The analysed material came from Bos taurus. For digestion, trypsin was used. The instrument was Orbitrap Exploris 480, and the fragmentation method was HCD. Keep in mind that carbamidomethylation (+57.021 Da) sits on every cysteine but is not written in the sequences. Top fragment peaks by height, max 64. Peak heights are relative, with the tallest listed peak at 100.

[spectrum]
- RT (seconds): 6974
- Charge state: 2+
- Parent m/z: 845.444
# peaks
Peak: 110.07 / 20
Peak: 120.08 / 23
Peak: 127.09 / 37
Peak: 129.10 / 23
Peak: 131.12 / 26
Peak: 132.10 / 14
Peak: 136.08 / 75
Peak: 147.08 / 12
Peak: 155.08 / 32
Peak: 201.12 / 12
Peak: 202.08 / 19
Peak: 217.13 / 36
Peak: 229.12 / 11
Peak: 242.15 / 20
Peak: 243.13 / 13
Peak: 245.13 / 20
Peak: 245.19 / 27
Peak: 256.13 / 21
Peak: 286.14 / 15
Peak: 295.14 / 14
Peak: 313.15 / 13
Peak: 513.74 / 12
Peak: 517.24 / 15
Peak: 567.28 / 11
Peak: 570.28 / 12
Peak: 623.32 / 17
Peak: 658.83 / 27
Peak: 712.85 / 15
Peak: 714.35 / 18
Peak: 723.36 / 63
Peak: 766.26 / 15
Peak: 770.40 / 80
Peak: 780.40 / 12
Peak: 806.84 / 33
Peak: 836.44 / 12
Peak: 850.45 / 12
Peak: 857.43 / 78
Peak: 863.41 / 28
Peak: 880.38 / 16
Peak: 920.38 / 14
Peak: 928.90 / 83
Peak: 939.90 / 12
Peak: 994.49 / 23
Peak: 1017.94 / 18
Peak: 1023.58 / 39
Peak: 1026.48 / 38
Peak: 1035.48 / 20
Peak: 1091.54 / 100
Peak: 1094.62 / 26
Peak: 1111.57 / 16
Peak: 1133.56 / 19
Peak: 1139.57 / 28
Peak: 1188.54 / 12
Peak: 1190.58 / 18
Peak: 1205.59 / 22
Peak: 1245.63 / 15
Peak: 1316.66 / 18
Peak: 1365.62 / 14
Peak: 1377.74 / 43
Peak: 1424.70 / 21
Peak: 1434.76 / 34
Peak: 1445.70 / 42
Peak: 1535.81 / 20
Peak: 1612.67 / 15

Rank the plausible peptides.
GPTGPGEAPRDPLAELL (0.99)

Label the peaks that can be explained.
127.09 [a2], 132.10 [y1], 155.08 [b2], 245.19 [y2], 256.13 [b3], 295.14 [b4-18], 313.15 [b4], 623.32 [b13^2], 658.83 [b14^2], 714.35 [b15-18^2], 723.36 [b15^2], 836.44 [precursor-18^2], 1023.58 [y9], 1035.48 [b11], 1094.62 [y10], 1245.63 [b13], 1316.66 [b14], 1377.74 [y13], 1434.76 [y14], 1445.70 [b15], 1535.81 [y15]

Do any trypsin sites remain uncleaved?
Cleavage was missed after R10, for a total of 1.

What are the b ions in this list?
b2, b3, b4, b11, b13, b14 and b15.